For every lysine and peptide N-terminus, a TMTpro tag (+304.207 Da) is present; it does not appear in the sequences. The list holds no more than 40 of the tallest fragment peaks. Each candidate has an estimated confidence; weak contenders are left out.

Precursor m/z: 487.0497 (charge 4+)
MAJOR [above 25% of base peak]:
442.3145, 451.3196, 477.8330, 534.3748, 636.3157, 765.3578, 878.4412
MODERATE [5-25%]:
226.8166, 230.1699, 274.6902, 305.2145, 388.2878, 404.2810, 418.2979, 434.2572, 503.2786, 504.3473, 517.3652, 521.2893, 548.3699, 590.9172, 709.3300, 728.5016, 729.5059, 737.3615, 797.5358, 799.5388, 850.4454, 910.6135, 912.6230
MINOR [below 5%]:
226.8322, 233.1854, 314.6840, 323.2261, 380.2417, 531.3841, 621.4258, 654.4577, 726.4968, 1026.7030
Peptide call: ESDELIAKK (prob. 99%)
Mods: only the fixed ones | Calculated monoisotopic mass: 1944.1713 Da | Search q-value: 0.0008 | Order not fixed by the main ion series: none
Peak identities: 451.3196: y1; 442.3145: y2 2+; 477.8330: y3 2+; 534.3748: y4 2+; 590.9172: y5 2+; 434.2572: b1; 521.2893: b2; 636.3157: b3; 765.3578: b4; 878.4412: b5; 503.2786: b2-H2O; 737.3615: a4; 850.4454: a5; 504.3473: int. AK; 305.2145: cleaved tag

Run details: The digest was prepared with trypsin. Recorded on Orbitrap Fusion Lumos.